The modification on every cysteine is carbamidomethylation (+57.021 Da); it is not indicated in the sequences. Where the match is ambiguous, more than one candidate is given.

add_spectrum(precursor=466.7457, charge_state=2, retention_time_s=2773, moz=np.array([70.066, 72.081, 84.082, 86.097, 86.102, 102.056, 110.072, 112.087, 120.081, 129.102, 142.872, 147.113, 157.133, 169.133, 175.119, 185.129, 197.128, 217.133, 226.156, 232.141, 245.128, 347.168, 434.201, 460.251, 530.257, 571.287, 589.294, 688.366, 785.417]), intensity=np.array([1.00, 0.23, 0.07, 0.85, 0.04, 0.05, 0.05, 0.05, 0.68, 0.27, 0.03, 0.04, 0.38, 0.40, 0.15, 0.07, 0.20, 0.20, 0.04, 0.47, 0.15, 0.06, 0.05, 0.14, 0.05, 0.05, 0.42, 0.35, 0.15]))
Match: FPVEIDGR
Chance of being right: 99%
Chemical formula: C42H65N11O13
Calculated mass: 931.4763 Da
Error: +0.6 ppm
Matched intensity: 84%
Bonds covered: 7 of 7
Neutral mass: 931.477 Da
Peak identities: y1 175.119 | y2 232.141 | y3 347.168 | y4 460.251 | y5 589.294 | y6 688.366 | y7 785.417 | b2 245.128 | y5-H2O 571.287 | a2 217.133 | int(PV-CO) 169.133 | int(PV) 197.128 | imm P 70.066 | imm V 72.081 | imm L/I 86.097 | imm E 102.056 | imm R-NH3 112.087 | imm F 120.081

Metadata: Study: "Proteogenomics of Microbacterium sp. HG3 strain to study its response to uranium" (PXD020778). Sample organism: Microbacterium sp. Conditions of this sample: strain: HG3. Proteolysis was carried out with trypsin. Mass spectrometer used: Q Exactive HF.